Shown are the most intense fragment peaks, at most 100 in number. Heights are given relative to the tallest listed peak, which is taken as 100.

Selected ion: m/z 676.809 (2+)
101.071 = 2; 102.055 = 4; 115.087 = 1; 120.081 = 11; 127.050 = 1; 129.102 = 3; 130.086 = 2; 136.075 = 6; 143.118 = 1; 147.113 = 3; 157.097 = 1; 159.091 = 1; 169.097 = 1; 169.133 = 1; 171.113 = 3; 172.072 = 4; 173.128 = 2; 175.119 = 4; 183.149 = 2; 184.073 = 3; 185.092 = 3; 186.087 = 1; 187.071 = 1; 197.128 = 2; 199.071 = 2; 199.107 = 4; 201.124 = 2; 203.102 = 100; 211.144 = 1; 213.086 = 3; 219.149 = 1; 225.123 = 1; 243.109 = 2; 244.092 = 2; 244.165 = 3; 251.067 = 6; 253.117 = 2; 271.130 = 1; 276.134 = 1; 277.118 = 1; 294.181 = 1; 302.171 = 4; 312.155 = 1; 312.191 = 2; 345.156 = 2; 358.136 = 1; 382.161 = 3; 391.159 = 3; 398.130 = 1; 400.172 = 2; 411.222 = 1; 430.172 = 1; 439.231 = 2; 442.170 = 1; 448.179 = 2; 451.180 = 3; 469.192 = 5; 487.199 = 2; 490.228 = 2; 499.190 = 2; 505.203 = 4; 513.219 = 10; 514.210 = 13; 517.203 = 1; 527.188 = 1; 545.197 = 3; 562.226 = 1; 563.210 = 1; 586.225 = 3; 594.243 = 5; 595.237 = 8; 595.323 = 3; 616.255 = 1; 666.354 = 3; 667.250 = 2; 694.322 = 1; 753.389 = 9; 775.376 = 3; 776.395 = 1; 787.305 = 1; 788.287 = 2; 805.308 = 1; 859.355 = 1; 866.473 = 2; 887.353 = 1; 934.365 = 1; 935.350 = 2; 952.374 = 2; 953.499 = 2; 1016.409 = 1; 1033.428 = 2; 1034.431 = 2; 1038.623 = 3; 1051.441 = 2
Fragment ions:
y2	203.102
Imm-F	120.081
Imm-E	102.055
y3	302.171
b2	172.072
y2-H2O	185.092
int ADGF	391.159
b6-NH3	545.197
b10	952.374
int ADG	244.092
int VP	197.128
b10-NH3	935.350
b11	1051.441
b3	243.109
b11-H2O	1033.428
b9-NH3	788.287
b9	805.308
int AD	187.071
int EF	277.118
int VP-CO	169.133
b9-H2O	787.305
b4	358.136
b6	562.226
b10-H2O	934.365
int NA	186.087
b5-NH3	398.130
Sequence: GNADGFGGEFVVPS (98%)
Mods: none
Chemical formula: C60H85N15O21
Theoretical neutral mass: 1351.6044 Da
Matched intensity: 47%
Protein: 33kDa oxygen evolving protein of photosystem II (D9Q98_002581, A0A9D4TTL9)
Position in protein: 189-202
Cleavage: one end was not made by the enzyme
Residues whose order the peaks leave open: G1-N2, G5-F6, G7-E9, P13-S14

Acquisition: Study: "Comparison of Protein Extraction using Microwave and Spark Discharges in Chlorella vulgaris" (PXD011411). In terms of species, the sample is from Chlorella vulgaris. Sample details: material: whole cells; treatment: spark discharge; extract: pellet; time: directly processed. Digestion: trypsin. Instrument = Q Exactive; fragmentation = HCD.